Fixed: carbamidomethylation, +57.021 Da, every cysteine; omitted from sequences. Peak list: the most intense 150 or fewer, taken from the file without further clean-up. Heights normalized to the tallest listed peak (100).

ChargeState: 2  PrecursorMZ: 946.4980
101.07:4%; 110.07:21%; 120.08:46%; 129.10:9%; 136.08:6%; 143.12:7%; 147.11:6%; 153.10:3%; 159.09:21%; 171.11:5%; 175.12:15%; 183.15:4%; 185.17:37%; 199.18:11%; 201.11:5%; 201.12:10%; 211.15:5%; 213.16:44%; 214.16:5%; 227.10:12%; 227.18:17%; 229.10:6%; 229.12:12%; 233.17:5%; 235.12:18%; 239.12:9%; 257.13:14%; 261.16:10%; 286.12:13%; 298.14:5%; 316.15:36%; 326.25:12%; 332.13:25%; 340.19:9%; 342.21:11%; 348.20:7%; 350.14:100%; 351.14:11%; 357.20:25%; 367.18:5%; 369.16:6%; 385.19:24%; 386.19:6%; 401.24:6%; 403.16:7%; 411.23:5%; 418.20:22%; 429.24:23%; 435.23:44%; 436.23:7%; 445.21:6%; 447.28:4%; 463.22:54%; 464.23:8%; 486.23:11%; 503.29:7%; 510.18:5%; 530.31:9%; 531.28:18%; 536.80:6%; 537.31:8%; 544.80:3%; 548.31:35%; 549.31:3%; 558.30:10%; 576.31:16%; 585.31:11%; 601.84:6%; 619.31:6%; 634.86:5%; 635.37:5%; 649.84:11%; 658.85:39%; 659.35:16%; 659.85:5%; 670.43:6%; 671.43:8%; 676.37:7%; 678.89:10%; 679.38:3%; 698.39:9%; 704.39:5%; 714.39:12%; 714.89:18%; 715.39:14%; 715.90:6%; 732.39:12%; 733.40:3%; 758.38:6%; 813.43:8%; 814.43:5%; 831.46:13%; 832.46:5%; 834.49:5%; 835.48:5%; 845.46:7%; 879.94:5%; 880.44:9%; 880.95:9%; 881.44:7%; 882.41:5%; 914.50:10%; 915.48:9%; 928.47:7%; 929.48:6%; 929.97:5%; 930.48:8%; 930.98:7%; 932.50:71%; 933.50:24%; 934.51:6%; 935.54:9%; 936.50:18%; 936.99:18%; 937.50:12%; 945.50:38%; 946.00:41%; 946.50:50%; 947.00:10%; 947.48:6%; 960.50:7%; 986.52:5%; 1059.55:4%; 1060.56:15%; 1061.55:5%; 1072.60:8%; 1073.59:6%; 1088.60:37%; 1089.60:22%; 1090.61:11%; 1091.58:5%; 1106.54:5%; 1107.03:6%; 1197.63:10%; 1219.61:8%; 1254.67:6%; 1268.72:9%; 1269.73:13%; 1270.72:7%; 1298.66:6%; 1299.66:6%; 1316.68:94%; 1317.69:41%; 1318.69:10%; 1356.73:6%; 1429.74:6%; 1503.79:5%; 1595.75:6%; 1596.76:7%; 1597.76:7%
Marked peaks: 101.07 [Q immonium], 110.07 [H immonium], 120.08 [F immonium], 183.15 [LP-CO internal], 185.17 [IV-CO internal], 199.18 [LL-CO internal], 201.11 [PM-CO internal], 201.12 [VT internal], 211.15 [LP internal], 213.16 [IV internal], 214.16 [IV internal+i], 227.18 [LL internal], 229.10 [PM internal], 229.12 [DL internal], 235.12 [PH internal], 239.12 [y2-H2O], 257.13 [y2], 286.12 [PMG internal], 298.14 [SDL-H2O internal], 316.15 [SDL internal], 332.13 [b3-H2O], 342.21 [DLL internal], 350.14 [b3], 351.14 [b3+i], 367.18 [y3-H2O], 385.19 [y3], 386.19 [y3+i], 429.24 [SDLL internal], 435.23 [a4], 436.23 [a4+i], 445.21 [b4-H2O], 447.28 [VPHI internal], 463.22 [b4], 464.23 [b4+i], 486.23 [y4], 544.80 [y10^2], 548.31 [a5], 549.31 [a5+i], 558.30 [b5-H2O], 576.31 [b5], 585.31 [y5], 619.31 [PMGVPH internal], 649.84 [y12-H2O^2], 658.85 [y12^2], 659.35 [y12^2+i], 659.85 [y12^2+2i], 698.39 [y6], 914.50 [y8-H2O], 915.48 [y8-NH3], 932.50 [y8], 933.50 [y8+i], 934.51 [y8+2i], 946.50 [precursor^2], 947.00 [precursor^2+i], 960.50 [b9], 1088.60 [y10], 1089.60 [y10+i], 1090.61 [y10+2i], 1298.66 [y12-H2O], 1299.66 [y12-H2O+i], 1316.68 [y12], 1317.69 [y12+i], 1318.69 [y12+2i]
ID: FSDLLPMGVPHIVTQHT 0.99
Monoisotopic mass: 1890.9662 Da
Precursor error: +8.1 ppm
From protein: Cytochrome P450 2B6 (CYP2B6, P20813)
Taxon: Homo sapiens
Precursor neutral mass: 1890.981 Da
Order not fixed by the main ion series: F1-D3, P6-M7, G8-V9, P10-H11, H16-T17

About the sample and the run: The sample analysed here came from Homo sapiens. Fragment ions were generated by HCD.